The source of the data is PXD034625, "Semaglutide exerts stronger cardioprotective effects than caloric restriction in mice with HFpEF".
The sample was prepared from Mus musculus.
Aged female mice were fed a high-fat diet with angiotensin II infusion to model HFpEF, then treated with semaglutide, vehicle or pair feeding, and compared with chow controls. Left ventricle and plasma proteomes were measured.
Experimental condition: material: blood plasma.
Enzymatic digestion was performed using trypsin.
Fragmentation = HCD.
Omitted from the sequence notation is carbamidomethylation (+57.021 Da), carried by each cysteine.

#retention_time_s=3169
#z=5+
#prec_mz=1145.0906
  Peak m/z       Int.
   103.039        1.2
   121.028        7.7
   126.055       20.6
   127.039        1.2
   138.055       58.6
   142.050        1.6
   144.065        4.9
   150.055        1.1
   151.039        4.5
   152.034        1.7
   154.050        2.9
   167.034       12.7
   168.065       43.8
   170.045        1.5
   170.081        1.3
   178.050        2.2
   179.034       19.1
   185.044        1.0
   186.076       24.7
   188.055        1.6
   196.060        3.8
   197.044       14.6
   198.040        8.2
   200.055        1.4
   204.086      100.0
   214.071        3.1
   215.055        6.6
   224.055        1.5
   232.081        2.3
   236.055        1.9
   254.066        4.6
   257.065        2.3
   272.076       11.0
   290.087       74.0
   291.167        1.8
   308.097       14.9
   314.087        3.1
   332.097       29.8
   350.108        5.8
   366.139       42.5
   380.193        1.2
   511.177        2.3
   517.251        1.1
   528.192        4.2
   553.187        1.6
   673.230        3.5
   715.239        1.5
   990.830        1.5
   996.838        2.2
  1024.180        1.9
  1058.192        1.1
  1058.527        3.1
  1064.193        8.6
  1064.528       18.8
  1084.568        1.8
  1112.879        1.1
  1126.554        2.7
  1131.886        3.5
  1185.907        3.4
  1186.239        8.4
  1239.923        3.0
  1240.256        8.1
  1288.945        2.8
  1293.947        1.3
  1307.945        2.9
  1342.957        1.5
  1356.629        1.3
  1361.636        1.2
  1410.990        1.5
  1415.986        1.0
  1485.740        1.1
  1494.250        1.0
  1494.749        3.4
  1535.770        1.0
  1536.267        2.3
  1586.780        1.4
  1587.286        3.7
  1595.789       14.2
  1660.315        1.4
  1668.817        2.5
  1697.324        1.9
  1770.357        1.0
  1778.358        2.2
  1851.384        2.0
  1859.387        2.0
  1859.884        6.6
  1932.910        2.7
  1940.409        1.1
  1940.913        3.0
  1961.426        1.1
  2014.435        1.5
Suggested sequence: not identified
Precursor neutral mass: 5720.417 Da